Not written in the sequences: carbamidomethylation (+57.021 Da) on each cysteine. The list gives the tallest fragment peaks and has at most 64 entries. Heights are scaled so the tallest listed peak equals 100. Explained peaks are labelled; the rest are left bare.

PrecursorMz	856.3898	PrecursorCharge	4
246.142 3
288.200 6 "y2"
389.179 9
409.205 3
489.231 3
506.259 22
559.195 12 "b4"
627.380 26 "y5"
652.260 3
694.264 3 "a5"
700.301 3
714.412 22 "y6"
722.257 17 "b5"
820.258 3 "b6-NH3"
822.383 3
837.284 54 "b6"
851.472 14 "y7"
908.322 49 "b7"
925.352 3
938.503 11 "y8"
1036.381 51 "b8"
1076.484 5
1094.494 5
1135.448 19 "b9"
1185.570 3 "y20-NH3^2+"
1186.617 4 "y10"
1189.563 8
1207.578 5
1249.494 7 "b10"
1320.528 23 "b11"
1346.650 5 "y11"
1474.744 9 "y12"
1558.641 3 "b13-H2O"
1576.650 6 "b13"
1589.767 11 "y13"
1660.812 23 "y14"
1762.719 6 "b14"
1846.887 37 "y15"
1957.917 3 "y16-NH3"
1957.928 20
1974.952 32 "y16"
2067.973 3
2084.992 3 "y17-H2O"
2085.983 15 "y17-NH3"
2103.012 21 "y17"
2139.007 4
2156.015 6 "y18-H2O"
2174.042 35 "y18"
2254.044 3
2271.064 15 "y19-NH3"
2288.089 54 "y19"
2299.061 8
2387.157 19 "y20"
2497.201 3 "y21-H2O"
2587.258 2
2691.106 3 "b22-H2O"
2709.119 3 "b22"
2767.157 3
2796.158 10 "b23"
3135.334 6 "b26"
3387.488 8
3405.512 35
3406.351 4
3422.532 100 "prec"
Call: M[+15.9949]E[-18.0106]WNYDAQVNAQQWADKCTFSHSPIELR
Posterior probability: 0.80
Precursor neutral mass: 3421.530 Da

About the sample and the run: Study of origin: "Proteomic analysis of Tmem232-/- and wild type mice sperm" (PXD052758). The sample was sourced from Mus musculus. The sample: material: sperm from caudal epididymis; time: 8 weeks old; multiplexed genotypes: Tmem232 knockout and wild type. The enzyme used for digestion was trypsin. Acquisition instrument: timsTOF Pro. Charge deconvolution was applied to those fragments whose charge was readable.